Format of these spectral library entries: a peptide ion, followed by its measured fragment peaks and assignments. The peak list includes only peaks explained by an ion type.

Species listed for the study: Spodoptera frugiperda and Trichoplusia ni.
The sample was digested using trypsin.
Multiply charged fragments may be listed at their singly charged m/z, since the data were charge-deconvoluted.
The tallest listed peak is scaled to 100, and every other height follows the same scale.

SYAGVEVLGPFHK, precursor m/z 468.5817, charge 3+
110.072 17 Imm-H
120.081 9 Imm-F
129.102 16 y1-H2O
130.086 5 y1-NH3
136.076 47 Imm-Y
147.113 7 y1
157.097 8 internal GV
201.123 9 internal VE-CO
223.108 100 a2
228.134 11 internal AGV
229.118 9 internal VE
251.102 13 b2
266.161 12 y2-H2O
284.171 16 y2
286.139 9 internal GVE
357.176 9 internal AGVE
439.210 7 internal GPFH
528.293 10 y4
585.314 30 y5
698.398 22 y6
797.466 9 y7
908.499 6 y8-H2O
926.509 9 y8
Estimated probability: 0.99

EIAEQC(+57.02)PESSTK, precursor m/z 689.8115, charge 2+
129.102 7 y1-H2O
130.086 5 y1-NH3
133.043 6 Imm-C(cam)
147.113 9 y1
173.092 12 internal AE-CO
201.087 35 internal AE
215.139 100 a2
225.123 10 b2-H2O
227.103 9 internal PE
240.098 8 internal EQ-H2O
243.134 21 b2
248.160 7 y2
258.110 7 internal EQ
289.097 6 internal QC(+57.02)
296.160 16 b3-H2O
314.135 7 internal PES
314.172 6 b3
329.146 10 internal AEQ
335.192 10 y3
387.133 5 internal C(+57.02)PE
422.224 25 y4
630.310 6 y6-H2O
648.320 77 y6
791.325 6 y7-NH3
808.350 36 y7
918.396 11 y8-H2O
919.383 21 y8-NH3
936.408 14 y8
1047.440 7 y9-H2O
1065.451 13 y9
1136.488 26 y10
Estimated probability: 0.99

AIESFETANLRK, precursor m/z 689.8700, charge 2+
120.081 34 Imm-F
129.102 40 y1-H2O
130.086 16 y1-NH3
147.113 27 y1
157.134 100 a2
185.129 54 b2
199.071 10 internal ES-H2O
215.139 14 internal IE-CO
217.082 13 internal ES
243.134 9 internal IE
314.171 9 b3
601.379 14 y5
702.426 27 y6
831.469 34 y7
978.537 24 y8
1065.565 49 y9
1176.591 11 y10-H2O
1194.614 40 y10
Estimated probability: 0.99